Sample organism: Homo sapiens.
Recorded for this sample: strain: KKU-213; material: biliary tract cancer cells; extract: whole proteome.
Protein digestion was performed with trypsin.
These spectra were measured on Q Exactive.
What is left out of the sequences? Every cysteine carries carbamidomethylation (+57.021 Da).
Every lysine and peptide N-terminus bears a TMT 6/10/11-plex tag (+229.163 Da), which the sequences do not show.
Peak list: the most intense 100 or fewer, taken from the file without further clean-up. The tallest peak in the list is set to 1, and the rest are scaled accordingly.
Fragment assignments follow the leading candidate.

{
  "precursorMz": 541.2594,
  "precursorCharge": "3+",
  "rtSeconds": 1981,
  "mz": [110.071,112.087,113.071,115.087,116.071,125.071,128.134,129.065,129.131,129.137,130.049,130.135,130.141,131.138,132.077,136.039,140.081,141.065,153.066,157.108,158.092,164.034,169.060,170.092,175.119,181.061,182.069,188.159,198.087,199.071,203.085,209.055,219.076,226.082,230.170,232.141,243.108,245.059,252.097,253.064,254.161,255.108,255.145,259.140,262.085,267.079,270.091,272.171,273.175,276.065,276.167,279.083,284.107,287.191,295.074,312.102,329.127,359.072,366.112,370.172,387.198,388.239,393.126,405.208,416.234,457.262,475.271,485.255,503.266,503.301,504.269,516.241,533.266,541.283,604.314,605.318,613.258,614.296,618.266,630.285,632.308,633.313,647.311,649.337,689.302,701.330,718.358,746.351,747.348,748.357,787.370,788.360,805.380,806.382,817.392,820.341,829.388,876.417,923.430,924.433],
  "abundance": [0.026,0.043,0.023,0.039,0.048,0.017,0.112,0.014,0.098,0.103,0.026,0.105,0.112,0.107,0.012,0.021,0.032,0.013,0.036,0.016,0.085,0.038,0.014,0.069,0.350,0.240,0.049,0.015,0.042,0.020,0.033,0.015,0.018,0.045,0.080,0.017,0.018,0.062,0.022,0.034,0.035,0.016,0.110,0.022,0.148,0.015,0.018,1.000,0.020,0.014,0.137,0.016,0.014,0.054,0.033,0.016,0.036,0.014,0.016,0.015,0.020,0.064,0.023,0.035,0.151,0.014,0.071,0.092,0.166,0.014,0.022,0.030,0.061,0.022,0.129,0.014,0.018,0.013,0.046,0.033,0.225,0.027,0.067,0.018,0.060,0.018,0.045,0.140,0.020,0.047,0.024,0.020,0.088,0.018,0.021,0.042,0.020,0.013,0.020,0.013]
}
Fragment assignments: R-17 immonium 112.087, tag reporter 128.134, tag reporter 129.131, tag reporter 129.137, tag reporter 130.135, tag reporter 130.141, tag reporter 131.138, y1-18 157.108, y1-17 158.092, y1 175.119, cleaved tag 230.170, internal NAG 243.108, y2-17 259.140, y2 276.167, b1 287.191, y3-18 387.198, a2 388.239, y3 405.208, b2 416.234, a3 475.271, b3-18 485.255, b3 503.266, b3 13C 504.269, y4-17 516.241, y4 533.266, a4 604.314, a4 13C 605.318, b4-18 614.296, y5-17 630.285, b4 632.308, b4 13C 633.313, y5 647.311, a5 718.358, b5 746.351, b5 13C 747.348, y6 748.357, y7-18 787.370, y7-17 788.360, y7 805.380, y7 13C 806.382, b6 817.392, y8 876.417
Match: GESENAGTNQETR
How sure: 0.99
Could also be: n/a
Error: +1.3 ppm | Backbone bonds with an ion: 12 of 12 | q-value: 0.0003 | Observed mass: 1620.756 Da | Order taken from the database: none